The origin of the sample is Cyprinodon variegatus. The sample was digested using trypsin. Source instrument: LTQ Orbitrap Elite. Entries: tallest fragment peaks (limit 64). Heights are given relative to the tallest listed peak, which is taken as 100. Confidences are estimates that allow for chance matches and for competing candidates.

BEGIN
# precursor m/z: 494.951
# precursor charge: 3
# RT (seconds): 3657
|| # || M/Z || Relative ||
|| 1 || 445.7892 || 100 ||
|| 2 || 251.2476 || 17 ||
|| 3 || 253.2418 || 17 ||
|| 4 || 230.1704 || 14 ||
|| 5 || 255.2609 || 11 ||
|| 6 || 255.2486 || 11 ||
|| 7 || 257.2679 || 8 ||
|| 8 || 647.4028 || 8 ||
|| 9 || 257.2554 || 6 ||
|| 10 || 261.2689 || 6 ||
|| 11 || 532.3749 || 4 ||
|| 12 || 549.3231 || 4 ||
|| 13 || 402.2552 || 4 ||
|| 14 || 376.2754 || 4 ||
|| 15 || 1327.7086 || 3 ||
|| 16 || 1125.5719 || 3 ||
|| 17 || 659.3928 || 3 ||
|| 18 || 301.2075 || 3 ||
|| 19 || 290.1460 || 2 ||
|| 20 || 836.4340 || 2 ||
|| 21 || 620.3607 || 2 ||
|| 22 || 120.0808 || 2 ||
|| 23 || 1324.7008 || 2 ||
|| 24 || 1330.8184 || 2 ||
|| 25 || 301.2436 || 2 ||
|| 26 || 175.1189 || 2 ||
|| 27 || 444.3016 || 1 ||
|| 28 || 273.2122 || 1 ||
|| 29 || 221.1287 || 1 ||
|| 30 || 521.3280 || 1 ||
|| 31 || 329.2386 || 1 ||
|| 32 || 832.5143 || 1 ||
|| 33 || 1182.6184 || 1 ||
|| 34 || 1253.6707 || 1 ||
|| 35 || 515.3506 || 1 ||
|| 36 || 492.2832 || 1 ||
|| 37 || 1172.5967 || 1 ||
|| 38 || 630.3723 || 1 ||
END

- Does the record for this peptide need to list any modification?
  Reportable modification: yes; a TMT 6/10/11-plex tag on the N-terminus and a TMT 6/10/11-plex tag on K9.

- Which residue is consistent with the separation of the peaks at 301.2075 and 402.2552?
  Gap of 101.0477 observed, consistent with residue mass 101.0477 for threonine (T).

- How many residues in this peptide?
  Residue count: 9.

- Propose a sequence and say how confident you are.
  [TMT6plex]-ATFATDDRK[TMT6plex]
How sure: confident

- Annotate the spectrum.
    120.0808 imm(F)
  230.1704 whole tag
  273.2122 a1
  301.2075 b1
  376.2754 y1
  402.2552 b2
  515.3506 y2-NH3
  521.3280 a3
  532.3749 y2
  549.3231 b3
  620.3607 b4
  630.3723 y3-NH3
  647.4028 y3
  836.4340 b6

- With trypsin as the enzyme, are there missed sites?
  The missed-cleavage count is 1, with no cut after R8.

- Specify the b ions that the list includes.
  b1, b2, b3, b4 and b6.